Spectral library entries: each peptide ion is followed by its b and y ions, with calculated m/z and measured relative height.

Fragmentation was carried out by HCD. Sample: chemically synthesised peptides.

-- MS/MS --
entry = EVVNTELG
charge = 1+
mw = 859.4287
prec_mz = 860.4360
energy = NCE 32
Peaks
189.123(17%) "y2"
229.118(100%) "b2"
318.166(7%) "y3"
328.187(35%) "b3"
419.214(8%) "y4"
442.230(30%) "b4"
533.257(5%) "y5"
543.277(31%) "b5"
672.320(18%) "b6"

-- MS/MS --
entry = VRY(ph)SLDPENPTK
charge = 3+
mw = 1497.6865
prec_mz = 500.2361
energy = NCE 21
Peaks
147.113(1%) "y1"
293.623(3%) "b4++"
343.179(92%) "y6++"
345.213(4%) "y3"
350.165(7%) "b5++"
400.693(24%) "y7++"
407.678(100%) "b6++"
456.205(2%) "b7++"
459.256(7%) "y4"
499.206(2%) "b3"
500.751(2%) "y9++"
520.726(3%) "b8++"
577.748(3%) "b9++"
586.238(7%) "b4"
588.299(5%) "y5"
685.352(74%) "y6"
699.323(19%) "b5"
700.316(3%) "y11++"
800.378(12%) "y7"
814.349(49%) "b6"

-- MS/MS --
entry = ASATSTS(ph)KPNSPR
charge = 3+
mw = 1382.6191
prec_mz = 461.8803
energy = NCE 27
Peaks
159.076(75%) "b2"
285.653(13%) "y5++"
331.161(12%) "b4"
527.240(60%) "y9++"
570.299(67%) "y5"
577.764(100%) "y10++"
613.282(97%) "y11++"
656.798(62%) "y12++"
698.394(13%) "y6"

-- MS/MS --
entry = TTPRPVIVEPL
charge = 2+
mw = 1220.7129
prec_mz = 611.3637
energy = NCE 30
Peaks
132.102(5%) "y1"
203.103(5%) "b2"
229.155(100%) "y2"
358.197(5%) "y3"
432.769(2%) "b8++"
456.257(2%) "b4"
497.290(1%) "b9++"
652.378(2%) "b6"
765.462(11%) "b7"
766.471(3%) "y7"
864.530(20%) "b8"
993.573(75%) "b9"
1019.625(5%) "y9"

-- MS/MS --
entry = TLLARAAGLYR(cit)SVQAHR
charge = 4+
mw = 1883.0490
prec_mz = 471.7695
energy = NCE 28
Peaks
156.593(2%) "y2++"
175.119(18%) "y1"
215.139(47%) "b2"
256.140(10%) "y4++"
305.675(8%) "y5++"
312.178(15%) "y2"
349.191(35%) "y6++"
383.215(33%) "y3"
427.733(3%) "y7++"
509.265(9%) "y8++"
511.274(82%) "y4"
519.618(8%) "y14+++"
557.313(57%) "y15+++"
595.008(10%) "y16+++"
610.342(31%) "y5"
626.398(2%) "b6"
697.374(100%) "y6"
754.457(3%) "b8"
854.459(8%) "y7"
867.541(10%) "b9"

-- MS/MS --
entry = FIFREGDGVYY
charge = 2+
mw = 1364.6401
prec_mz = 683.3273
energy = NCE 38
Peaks
182.081(38%) "y1"
261.160(10%) "b2"
345.145(30%) "y2"
408.228(2%) "b3"
564.329(9%) "b4"
693.372(3%) "b5"
750.393(2%) "b6"
865.420(90%) "b7"
922.442(100%) "b8"
958.427(3%) "y8"
1021.510(39%) "b9"
1105.495(15%) "y9"
1184.573(5%) "b10"
1218.579(2%) "y10"